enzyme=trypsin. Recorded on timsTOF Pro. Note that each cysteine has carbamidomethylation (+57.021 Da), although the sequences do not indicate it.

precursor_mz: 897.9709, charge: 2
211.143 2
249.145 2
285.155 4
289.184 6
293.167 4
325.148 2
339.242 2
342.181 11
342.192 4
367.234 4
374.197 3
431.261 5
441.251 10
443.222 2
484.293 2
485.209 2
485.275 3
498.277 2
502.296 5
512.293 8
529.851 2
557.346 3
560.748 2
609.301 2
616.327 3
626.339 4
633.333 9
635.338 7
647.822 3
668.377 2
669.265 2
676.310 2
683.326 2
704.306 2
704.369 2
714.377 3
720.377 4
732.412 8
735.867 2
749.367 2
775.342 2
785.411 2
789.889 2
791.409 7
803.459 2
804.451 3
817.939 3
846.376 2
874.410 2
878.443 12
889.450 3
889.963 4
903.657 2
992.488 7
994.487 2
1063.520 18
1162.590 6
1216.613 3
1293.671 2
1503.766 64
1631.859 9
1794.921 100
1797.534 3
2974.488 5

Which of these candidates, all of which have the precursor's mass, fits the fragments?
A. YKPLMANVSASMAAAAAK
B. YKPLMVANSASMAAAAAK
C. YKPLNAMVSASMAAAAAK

B

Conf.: 99%
Assignments:
ion	m/z
y3	289.184
y5	431.261
y8	720.377
y9	791.409
y10	878.443
y11	992.488
y12	1063.520
y16	1503.766
y17	1631.859
b4	502.296
b5	633.333
b6	732.412
b7	803.459
b11	1162.590
b4-H2O	484.293
b4-NH3	485.275
b5-NH3	616.327
precursor-NH3++	889.450
precursor	1794.921
internal PL	211.143
internal VAN	285.155
internal KPL	339.242
internal PLMV	441.251
internal PLMVA	512.293